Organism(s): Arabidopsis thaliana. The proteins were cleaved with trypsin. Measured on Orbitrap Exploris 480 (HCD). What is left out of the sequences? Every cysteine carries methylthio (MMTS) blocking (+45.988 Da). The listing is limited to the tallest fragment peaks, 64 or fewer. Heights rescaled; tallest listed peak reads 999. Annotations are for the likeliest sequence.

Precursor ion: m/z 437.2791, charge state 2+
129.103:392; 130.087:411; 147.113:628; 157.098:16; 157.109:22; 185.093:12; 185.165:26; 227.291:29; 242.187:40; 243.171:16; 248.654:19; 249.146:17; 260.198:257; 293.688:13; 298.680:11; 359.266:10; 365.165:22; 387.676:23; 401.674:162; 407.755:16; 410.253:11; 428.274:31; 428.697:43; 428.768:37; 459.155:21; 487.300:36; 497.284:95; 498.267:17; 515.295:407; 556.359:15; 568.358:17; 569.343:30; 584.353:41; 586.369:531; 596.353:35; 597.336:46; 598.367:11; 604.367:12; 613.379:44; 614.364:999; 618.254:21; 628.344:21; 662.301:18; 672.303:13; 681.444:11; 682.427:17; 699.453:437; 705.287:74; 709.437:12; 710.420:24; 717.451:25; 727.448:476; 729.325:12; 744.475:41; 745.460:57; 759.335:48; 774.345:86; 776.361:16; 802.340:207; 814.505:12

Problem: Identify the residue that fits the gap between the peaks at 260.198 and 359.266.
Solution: Spacing 99.068 -> valine (V), residue mass 99.068.

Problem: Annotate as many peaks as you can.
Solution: 147.113 = y1; 260.198 = y2; 359.266 = y3; 604.367 = y6; 717.451 = y7; 515.295 = b5; 614.364 = b6; 727.448 = b7; 129.103 = y1-H2O; 130.087 = y1-NH3; 242.187 = y2-H2O; 243.171 = y2-NH3; 410.253 = b4-H2O; 497.284 = b5-H2O; 498.267 = b5-NH3; 249.146 = b5-H2O^2+; 596.353 = b6-H2O; 597.336 = b6-NH3; 298.680 = b6-H2O^2+; 709.437 = b7-H2O; 710.420 = b7-NH3; 487.300 = a5; 586.369 = a6; 699.453 = a7; 428.274 = precursor-H2O^2+; 428.768 = precursor-NH3^2+

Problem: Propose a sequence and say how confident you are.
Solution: {"RLASSVLK": "firm, 99%"}